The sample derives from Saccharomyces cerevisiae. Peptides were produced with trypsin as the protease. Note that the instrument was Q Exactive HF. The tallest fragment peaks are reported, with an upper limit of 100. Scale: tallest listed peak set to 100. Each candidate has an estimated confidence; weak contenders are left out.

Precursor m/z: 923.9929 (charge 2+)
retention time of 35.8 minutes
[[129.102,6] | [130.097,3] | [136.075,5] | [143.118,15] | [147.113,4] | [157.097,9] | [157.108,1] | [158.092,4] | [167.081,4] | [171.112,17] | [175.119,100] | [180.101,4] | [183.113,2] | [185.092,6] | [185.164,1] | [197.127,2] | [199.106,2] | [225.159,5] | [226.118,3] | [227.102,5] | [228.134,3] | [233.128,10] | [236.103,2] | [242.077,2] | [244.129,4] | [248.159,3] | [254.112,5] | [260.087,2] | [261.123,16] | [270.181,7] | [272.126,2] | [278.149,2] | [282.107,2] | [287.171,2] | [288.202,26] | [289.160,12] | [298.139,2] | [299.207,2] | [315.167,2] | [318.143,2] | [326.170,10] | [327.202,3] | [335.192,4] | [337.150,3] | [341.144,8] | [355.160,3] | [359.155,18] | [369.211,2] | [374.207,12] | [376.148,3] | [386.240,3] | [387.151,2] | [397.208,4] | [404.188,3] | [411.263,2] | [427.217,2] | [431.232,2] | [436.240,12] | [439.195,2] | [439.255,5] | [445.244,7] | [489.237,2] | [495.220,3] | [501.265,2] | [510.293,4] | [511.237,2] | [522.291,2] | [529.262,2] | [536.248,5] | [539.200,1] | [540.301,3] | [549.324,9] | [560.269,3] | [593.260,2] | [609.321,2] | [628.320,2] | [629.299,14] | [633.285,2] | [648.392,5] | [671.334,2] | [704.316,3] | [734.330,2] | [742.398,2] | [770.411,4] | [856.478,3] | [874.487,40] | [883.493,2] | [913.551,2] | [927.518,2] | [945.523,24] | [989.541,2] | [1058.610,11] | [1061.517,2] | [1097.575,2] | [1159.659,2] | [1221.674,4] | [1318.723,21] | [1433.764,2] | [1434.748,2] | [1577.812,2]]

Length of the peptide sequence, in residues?
18 amino acid residues.

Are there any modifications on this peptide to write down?
No, none to report.

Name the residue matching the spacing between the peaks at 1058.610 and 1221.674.
That is a gap of 163.064, so it matches tyrosine (Y) (residue mass 163.063).

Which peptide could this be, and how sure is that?
GIVGSDPYLAPEVITSTK (confidence 99%)

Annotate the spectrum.
  129.10 y1-H2O
  136.08 imm. Y
  143.12 a2
  147.11 y1
  171.11 b2
  226.12 internal-VGS-H2O
  242.08 internal-GSD-H2O
  244.13 internal-VGS
  248.16 y2
  260.09 internal-GSD
  270.18 b3
  298.14 internal-APE
  299.21 a4
  326.17 internal-PEV
  327.20 b4
  335.19 y3
  359.16 internal-VGSD
  374.21 internal-PYL
  376.15 internal-DPY
  397.21 internal-APEV
  436.24 y4
  439.26 internal-PEVI
  445.24 internal-PYLA
  489.24 internal-DPYL
  501.27 a6
  529.26 b6
  540.30 internal-PEVIT
  549.32 y5
  648.39 y6
  671.33 internal-PYLAPE
  856.48 y8-H2O
  874.49 y8
  927.52 y9-H2O
  945.52 y9
  1058.61 y10
  1221.67 y11
  1318.72 y12
  1577.81 y15

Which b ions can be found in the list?
b2, b3, b4 and b6.

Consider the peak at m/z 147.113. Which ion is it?
The ion at m/z 147.113 is y1, corresponding to the last residue (K), charge 1+.

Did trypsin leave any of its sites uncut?
The peptide contains none.